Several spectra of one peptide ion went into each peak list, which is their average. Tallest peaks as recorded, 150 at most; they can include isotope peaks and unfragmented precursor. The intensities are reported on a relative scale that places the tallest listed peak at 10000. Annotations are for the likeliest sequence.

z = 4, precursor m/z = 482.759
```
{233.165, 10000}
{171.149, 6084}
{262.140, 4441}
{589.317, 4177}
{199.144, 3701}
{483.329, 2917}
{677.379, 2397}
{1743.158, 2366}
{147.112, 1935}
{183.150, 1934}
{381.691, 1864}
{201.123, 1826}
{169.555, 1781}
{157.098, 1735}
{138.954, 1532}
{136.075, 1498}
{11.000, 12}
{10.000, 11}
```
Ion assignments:
y(1) 147.11
y(2) 262.14
y(5) 589.32
b(2) 199.14
a(2) 171.15
Assignment: VVSGGTDNHLFLVDLVDK (60%)

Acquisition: The sample was taken from Escherichia coli. The fragments were produced by HCD.